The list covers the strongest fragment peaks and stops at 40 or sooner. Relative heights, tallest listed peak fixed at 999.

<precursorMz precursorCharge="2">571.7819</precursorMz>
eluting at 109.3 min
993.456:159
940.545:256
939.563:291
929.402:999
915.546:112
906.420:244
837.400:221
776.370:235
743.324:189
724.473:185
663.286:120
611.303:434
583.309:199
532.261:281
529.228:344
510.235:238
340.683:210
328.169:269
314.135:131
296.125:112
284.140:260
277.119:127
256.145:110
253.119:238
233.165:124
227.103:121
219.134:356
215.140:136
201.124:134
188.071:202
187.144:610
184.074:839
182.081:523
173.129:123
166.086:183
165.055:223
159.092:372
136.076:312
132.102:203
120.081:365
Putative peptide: MPVPWPESSL
How sure: secure
Modified residues: none
Molecular formula: C53H79N11O15S
Calculated monoisotopic mass: 1141.5478 Da
Precursor mass error: +1.3 ppm
Bonds covered: 5 of 9
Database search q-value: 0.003
Species: Homo sapiens
Measured neutral mass: 1141.549 Da
Residues whose order the peaks leave open: M1-V3, P4-W5, P6-E7
Peak identities: 132.102 (y_1); 159.092 (immonium W); 201.124 (y_2-H2O); 219.134 (y_2); 296.125 (internal PES-H2O); 314.135 (internal PES); 328.169 (b_3); 510.235 (internal PWPE); 532.261 (y_5); 583.309 (a_5); 611.303 (b_5); 837.400 (b_7); 906.420 (b_8-H2O); 993.456 (b_9-H2O)

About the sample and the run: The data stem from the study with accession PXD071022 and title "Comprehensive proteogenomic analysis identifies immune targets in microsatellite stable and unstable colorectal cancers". Sample organism: Homo sapiens. Sample details: material: primary tumor tissue (rectum); clinical group: rectum adenocarcinoma; extract: HLA class I peptides (W6/32 immunoprecipitation). A protease was not used on the sample before the peptides were measured. Instrument of acquisition: Orbitrap Ascend.